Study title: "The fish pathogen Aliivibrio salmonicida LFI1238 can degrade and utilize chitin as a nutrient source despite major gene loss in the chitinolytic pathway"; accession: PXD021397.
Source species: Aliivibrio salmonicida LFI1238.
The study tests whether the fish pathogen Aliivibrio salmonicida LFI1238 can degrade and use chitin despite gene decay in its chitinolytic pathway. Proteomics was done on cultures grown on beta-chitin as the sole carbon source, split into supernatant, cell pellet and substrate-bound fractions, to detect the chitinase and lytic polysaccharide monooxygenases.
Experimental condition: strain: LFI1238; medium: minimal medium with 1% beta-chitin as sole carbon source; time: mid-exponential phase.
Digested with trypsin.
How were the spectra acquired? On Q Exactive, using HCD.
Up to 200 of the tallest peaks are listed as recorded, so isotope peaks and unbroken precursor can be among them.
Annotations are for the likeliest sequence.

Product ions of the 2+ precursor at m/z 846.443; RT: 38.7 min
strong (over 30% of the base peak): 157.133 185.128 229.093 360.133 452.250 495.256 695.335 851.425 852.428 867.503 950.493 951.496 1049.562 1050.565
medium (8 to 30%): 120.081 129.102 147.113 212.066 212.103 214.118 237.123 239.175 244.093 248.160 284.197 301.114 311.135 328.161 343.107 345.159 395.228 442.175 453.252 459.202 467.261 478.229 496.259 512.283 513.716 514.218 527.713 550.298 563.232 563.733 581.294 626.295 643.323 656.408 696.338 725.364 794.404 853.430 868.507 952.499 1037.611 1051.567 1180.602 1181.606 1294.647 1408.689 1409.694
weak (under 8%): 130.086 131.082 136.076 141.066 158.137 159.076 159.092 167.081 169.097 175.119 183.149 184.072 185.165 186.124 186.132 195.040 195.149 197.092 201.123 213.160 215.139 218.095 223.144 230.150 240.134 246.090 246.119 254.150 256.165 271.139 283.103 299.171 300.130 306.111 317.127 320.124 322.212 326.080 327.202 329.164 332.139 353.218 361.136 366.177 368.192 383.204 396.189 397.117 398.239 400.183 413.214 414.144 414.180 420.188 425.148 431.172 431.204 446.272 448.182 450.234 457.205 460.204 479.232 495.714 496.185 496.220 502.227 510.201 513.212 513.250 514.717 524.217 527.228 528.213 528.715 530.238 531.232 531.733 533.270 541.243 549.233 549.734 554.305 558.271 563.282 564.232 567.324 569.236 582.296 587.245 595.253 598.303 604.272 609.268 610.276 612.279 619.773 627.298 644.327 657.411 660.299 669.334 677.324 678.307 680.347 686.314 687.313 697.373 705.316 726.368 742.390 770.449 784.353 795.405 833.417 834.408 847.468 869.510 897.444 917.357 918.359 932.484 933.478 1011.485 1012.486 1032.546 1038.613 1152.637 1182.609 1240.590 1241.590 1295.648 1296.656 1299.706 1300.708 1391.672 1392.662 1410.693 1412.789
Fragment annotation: y1 +K 147.113; y2 +T 248.160; y3 +F 395.228; y4 +G 452.250; y5 +E 581.294; y6 +N 695.335; y7 +V 794.404; y8 +G 851.425; y9 +V 950.493; y10 +V 1049.562; y11 +M 1180.602; y12 +N 1294.647; y13 +N 1408.689; b2 +AL 185.128; b3 +V 284.197; b4 +N 398.239; b5 +N 512.283; b6 +M 643.323; b7 +V 742.390; y1-H2O 129.102; y1-NH3 130.086; y2-H2O 230.150; y5-H2O 563.282; y6-H2O 677.324; y6-NH3 678.307; y8-H2O 833.417; y9-H2O 932.484; y13-NH3 1391.672; b5-NH3 495.256; b6-NH3 626.295; b7-NH3 725.364; a2 157.133; int(LV-CO) 185.165; int(VN-CO) 186.124; int(LV) 213.160; int(VN) 214.118; int(NM-CO) 218.095; int(NN) 229.093; int(NE) 244.093; int(NM) 246.090; int(VVG) 256.165; int(GVN) 271.139; int(NEG-H2O) 283.103; int(NEG) 301.114; int(LVN) 327.202; int(VNN) 328.161; int(NMV) 345.159; int(NNM) 360.133; int(GVNE) 400.183; int(NEGF) 448.182; int(VNNM) 459.202; imm. F 120.081; a2+i 158.137; b2+i 186.132; int(VNN)+i 329.164; int(NNM)+i 361.136; y4+i 453.252; int(VNNM)+i 460.204; y5+i 582.296; b6-NH3+i 627.298; b6+i 644.327; y6+i 696.338; b7-NH3+i 726.368; y7+i 795.405; y8+i 852.428; y8+2i 853.430; y9+i 951.496; y9+2i 952.499; y10+i 1050.565; y10+2i 1051.567; y11+i 1181.606; y11+2i 1182.609; y12+i 1295.648; y12+2i 1296.656; y13+i 1409.694; y13+2i 1410.693
Candidate peptides: {"ALVNNMVVGVNEGFTK": "confident"}
Modifications: none
Formula: C74H122N20O23S
Matched intensity: 64%
Bond coverage: 14 of 15
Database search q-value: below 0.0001
Source protein: Large ribosomal subunit protein uL6 (rplF, B6EPU0)
Protein positions: 70-85
Observed mass: 1690.871 Da
Order taken from the database: A1-L2